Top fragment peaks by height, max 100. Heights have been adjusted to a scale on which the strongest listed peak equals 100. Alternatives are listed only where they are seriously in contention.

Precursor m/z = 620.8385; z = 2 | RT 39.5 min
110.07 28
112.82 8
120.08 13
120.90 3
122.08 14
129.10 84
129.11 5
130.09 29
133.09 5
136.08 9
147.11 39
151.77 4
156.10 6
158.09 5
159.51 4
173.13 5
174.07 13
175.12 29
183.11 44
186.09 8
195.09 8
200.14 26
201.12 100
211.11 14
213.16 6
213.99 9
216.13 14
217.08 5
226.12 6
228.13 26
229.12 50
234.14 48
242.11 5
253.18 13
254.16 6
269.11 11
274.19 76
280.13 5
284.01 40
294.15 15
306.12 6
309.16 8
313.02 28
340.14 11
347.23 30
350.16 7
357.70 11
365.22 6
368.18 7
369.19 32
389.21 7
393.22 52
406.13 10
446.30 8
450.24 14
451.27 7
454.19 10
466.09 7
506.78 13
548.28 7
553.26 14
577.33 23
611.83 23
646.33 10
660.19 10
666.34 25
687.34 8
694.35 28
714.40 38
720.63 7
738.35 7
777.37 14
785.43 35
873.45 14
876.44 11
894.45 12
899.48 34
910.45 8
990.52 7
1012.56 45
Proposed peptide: EVINAHMVLSK
Certainty: secure, 99%
Precursor error: -1.7 ppm | Bonds covered: 9 of 10 | Order not fixed by the main ion series: E1-V2
Assignments: {"a2": 201.12, "y1-H2O": 129.10, "y7(2+)": 393.22, "b2": 229.12, "y2": 234.14, "y9": 1012.56, "y1": 147.11, "y6": 714.40, "y7": 785.43, "y8": 899.48, "y3": 347.23, "y1-NH3": 130.09, "Imm-H": 110.07, "int(IN-CO)": 200.14, "int(IN)": 228.13, "y5": 577.33, "precursor-H2O(2+)": 611.83, "b2-H2O": 211.11, "b7-H2O": 777.37, "y8(2+)": 450.24, "y2-H2O": 216.13, "y9(2+)": 506.78, "b8": 894.45, "y6(2+)": 357.70, "int(HM)": 269.11, "int(AHM)": 340.14, "b8-H2O": 876.44, "b6-H2O": 646.33, "int(NAHM)": 454.19, "y4": 446.30, "int(NA)": 186.09, "int(HMV)": 368.18, "b9-NH3": 990.52, "int(VI)": 213.16, "int(NA-CO)": 158.09}

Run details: The material is from Homo sapiens. The fragmentation method was HCD.